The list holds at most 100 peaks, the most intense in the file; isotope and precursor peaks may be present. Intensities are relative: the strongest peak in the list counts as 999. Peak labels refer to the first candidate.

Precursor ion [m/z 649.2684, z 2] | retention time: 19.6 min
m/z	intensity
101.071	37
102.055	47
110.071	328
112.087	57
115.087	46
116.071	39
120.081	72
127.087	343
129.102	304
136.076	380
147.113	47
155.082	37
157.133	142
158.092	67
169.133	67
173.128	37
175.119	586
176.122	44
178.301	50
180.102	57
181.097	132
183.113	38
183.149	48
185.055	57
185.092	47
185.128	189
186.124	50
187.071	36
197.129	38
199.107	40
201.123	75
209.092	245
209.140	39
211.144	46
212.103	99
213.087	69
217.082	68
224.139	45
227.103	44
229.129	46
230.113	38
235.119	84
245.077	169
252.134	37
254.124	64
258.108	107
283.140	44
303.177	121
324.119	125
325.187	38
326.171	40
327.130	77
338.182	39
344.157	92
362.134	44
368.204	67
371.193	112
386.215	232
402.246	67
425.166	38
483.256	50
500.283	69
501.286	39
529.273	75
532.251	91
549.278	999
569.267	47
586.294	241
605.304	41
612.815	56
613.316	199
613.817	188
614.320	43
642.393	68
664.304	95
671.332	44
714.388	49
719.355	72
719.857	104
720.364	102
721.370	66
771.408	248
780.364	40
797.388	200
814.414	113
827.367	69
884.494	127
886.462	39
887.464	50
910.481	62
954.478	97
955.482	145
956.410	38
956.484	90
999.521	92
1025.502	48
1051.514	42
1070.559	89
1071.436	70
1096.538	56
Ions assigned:
a1+: 102.055
Imm-R-NH3: 112.087
Imm-Y: 136.076
a2+: 199.107
b2-H2O+: 209.092
b2+: 227.103
b3-H2O+: 324.119
internal-DPN: 327.130
y2+: 338.182
internal-PNR: 368.204
y4-NH3+: 532.251
y4+: 549.278
y5+: 664.304
y6+: 827.367
y7+: 956.410
y8+: 1071.436
Interpretation: EPDEYDPNRY, 0.99
Modified residues: none; Precursor error: -2.8 ppm; Intensity explained: 24%; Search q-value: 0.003; Protein's organism: Scylla paramamosain; Precursor neutral mass: 1296.522 Da; Peptide ends: one end was not made by the enzyme; Order taken from the database: E1-P2, P7-N8, R9-Y10

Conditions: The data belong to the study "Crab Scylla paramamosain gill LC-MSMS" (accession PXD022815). Sample organism: Scylla paramamosain. Protease used: trypsin. Instrument used: Orbitrap Fusion Lumos. Fragmentation used: HCD.